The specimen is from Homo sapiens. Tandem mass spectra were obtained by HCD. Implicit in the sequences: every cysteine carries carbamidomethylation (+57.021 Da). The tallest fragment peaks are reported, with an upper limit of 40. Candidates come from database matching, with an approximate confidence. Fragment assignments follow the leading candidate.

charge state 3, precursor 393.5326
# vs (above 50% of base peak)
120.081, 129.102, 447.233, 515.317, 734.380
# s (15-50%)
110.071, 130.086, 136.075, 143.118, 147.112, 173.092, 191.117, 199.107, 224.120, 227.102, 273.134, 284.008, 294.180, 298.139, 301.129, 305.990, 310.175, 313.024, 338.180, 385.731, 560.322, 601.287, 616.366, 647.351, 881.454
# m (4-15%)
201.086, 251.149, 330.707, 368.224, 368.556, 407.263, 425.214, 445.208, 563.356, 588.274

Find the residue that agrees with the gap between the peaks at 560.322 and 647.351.
A residue mass of 87.032, that of serine (S), matches the observed gap of 87.029.

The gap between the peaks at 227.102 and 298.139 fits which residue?
The spacing comes out at 71.037. That corresponds to alanine (A), residue mass 71.037.

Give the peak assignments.
147.11 → y1 +K
310.18 → y2 +Y
447.23 → y3 +H
224.12 → y3++
560.32 → y4 +I
647.35 → y5 +S
734.38 → y6 +S
881.45 → y7 +F
227.10 → b2 +PE
298.14 → b3 +A
445.21 → b4 +F
129.10 → y1-H2O
130.09 → y1-NH3
199.11 → a2
173.09 → internal EA-CO
201.09 → internal EA
251.15 → internal IH
273.13 → internal HY-CO
301.13 → internal HY
338.18 → internal SIH
425.21 → internal SSIH
110.07 → imm H
120.08 → imm F
136.08 → imm Y

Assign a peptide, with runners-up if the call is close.
1. PEAFSSIHYK | firm

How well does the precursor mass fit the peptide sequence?
The theoretical value, m/z 393.5329, yields a relative error of -0.7 ppm.

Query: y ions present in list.
y1, y2, y3, y4, y5, y6 and y7.

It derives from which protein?
Zinc finger FYVE domain-containing protein 1 (ZFYVE1, Q9HBF4), residues 351 to 360.